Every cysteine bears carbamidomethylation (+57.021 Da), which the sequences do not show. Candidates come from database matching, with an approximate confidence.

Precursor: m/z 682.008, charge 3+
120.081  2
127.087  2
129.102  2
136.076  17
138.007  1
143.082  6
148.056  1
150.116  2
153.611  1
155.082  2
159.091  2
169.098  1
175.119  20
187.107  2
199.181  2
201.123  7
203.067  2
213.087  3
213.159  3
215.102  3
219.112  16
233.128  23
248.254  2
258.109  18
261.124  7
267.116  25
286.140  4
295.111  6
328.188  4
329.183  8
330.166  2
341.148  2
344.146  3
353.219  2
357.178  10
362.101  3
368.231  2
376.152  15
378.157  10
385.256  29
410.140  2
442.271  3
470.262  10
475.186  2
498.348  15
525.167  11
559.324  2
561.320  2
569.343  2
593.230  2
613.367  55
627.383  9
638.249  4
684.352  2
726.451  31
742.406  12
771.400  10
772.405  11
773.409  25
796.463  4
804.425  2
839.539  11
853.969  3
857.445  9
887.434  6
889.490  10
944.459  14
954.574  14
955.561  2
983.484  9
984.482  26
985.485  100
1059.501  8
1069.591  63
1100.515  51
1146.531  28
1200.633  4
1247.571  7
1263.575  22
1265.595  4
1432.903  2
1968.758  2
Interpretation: AADVLVDLTSDSDDELPLR
Posterior probability: 0.99
Formula: C86H142N22O35
Share of listed intensity explained: 25%
Cleavages seen: 15 of 18
Source protein: E3 SUMO-protein ligase PIAS2 isoform X1 (LOC113505171, A0A7E5WS08)
Residues: 478-496
Neutral mass: 2043.002 Da
Order not shown by the fragments: V6-D7, P17-L18
Peak identities: 143.08 [b2+]; 175.12 [y1+]; 258.11 [b3+]; 286.14 [internal ADV]; 328.19 [internal DVL]; 329.18 [a4+]; 330.17 [internal DLT]; 357.18 [b4+]; 368.23 [y3-NH3+]; 385.26 [y3+]; 470.26 [b5+]; 498.35 [y4+]; 627.38 [y5+]; 684.35 [b7+]; 742.41 [y6+]; 857.45 [y7+]; 944.46 [y8+]; 1059.50 [y9+]; 1146.53 [y10+]; 1247.57 [y11+]

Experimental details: The study covers Spodoptera frugiperda and Trichoplusia ni. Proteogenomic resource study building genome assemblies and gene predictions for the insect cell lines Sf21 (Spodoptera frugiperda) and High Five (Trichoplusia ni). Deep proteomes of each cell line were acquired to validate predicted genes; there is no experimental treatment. The sample: strain: High Five; material: cells; extract: tryptic peptides, high pH reversed-phase prefractionated; method: MaxQuant Andromeda peak list, HCD FTMS. Enzyme: trypsin. The software merged each recognised isotope cluster into one peak at charge 1.